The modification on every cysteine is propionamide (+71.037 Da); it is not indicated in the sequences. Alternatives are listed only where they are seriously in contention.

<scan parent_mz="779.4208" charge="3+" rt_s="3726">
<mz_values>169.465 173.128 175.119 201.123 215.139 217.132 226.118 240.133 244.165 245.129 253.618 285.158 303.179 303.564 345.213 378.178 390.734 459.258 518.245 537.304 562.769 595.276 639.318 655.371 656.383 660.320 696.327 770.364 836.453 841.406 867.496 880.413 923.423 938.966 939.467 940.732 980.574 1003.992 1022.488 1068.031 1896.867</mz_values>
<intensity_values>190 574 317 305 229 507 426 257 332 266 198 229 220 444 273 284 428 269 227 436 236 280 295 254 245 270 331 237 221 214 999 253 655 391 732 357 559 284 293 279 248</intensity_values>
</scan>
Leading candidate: LTPFPGASTPQSTALSPPQLTPK (prob. 90%)
Modifications: none
Theoretical neutral mass: 2335.2424 Da
Precursor error: -0.8 ppm
Intensity explained: 28%
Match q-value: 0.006
Organism: Bos taurus
Measured neutral mass: 2335.241 Da
Residues the ladder does not order: L1-T2, P3-F4, P5-A14, P17-L20, P22-K23
Fragment annotation:
m/z 215.139: b2
m/z 226.118: PGA internal
m/z 244.165: y2
m/z 345.213: y3
m/z 390.734: y7++
m/z 459.258: b4
m/z 537.304: PPQLT internal
m/z 867.496: y8
m/z 980.574: y9

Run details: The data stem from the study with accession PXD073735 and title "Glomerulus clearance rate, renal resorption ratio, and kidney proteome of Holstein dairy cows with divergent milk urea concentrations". Species sampled: Bos taurus. Cleaved with trypsin. MS/MS acquired on Q Exactive HF.